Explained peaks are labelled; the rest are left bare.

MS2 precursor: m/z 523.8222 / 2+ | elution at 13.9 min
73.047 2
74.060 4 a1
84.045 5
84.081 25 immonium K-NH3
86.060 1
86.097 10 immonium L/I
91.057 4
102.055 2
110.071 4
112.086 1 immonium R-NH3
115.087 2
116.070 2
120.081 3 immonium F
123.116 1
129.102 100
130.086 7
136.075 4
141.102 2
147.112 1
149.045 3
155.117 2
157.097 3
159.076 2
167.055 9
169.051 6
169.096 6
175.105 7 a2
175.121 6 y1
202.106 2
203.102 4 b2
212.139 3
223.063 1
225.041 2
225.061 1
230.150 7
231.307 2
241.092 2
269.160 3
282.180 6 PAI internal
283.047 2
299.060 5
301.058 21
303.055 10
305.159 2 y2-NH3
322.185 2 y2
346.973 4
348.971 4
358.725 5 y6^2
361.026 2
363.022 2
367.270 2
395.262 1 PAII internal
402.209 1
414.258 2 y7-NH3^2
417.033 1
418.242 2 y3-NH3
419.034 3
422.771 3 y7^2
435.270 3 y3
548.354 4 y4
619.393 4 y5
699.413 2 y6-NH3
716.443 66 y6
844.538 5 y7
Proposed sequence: TTKPAIIFR (prob. 0.99)
Formula: C49H83N13O12; Theoretical neutral mass: 1045.6284 Da; Explained intensity: 40%; Bond coverage: 7 of 8; Taxon: Homo sapiens; Neutral mass: 1045.630 Da; Stretches of unproven order: none

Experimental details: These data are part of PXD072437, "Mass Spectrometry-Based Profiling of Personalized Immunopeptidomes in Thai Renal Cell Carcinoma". Biological source: Homo sapiens. Tissue pulverised and lysed; HLA class I complexes immunopurified with W6/32 antibody on Protein G; peptides eluted in 10% acetic acid; offline RP-HPLC into 11 pooled fractions; nano LC-MS/MS on Q Exactive, label-free. Conditions of this sample: material: kidney tumour tissue; clinical group: renal cell carcinoma; extract: HLA class I immunopeptides (W6/32 immunoprecipitation); fraction: 2. No enzymatic digestion preceded the measurement of these peptides. Data were collected on Q Exactive HF.